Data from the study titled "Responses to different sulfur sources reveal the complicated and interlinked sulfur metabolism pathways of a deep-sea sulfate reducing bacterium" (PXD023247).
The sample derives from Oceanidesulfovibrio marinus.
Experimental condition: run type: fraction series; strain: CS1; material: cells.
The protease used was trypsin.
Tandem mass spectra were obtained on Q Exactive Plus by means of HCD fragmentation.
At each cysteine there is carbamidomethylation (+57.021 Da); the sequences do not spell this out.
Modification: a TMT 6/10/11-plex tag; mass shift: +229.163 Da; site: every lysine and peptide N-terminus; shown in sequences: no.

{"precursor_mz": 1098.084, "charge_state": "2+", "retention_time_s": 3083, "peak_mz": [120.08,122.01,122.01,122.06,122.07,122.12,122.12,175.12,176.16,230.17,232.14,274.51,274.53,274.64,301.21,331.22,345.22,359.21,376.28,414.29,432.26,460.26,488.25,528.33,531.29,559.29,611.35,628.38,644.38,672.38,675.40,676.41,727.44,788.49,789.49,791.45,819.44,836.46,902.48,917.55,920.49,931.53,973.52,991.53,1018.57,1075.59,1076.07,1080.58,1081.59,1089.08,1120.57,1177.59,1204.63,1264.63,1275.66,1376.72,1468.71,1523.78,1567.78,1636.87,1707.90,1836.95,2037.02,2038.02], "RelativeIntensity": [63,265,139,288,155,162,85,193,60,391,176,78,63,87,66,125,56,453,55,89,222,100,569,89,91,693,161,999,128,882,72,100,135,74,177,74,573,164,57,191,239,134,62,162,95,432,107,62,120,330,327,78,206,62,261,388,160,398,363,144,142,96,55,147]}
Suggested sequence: EEALFTAEGSGFVPVSLGR (confidence 99%)
Mods: only the fixed ones
Calculated monoisotopic mass: 2194.1473 Da
Intensity explained: 78%
Bonds covered: 16 of 18
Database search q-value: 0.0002
Precursor neutral mass: 2194.153 Da
Residues whose order the peaks leave open: G11-F12, P14-V15
Interpreted peaks: {"628.38": "y6", "672.38": "b4", "559.29": "b3", "819.44": "b5", "488.25": "b2", "359.21": "b1", "1075.59": "y11", "1523.78": "y15", "230.17": "intact tag", "1376.72": "y14", "1567.78": "b13", "1089.08": "prec-18^2", "1120.57": "b8", "1275.66": "y13", "920.49": "b6", "432.26": "y4", "1204.63": "y12", "175.12": "y1", "232.14": "y2", "991.53": "b7", "611.35": "y6-17", "1468.71": "b12", "1636.87": "y16", "1707.90": "y17", "727.44": "y7", "931.53": "y9", "644.38": "a4", "331.22": "a1", "460.26": "a2", "1836.95": "y18", "1018.57": "y10", "531.29": "a3", "1177.59": "b9", "791.45": "a5", "120.08": "F immonium", "973.52": "b7-18", "1264.63": "b10", "902.48": "b6-18", "345.22": "y3"}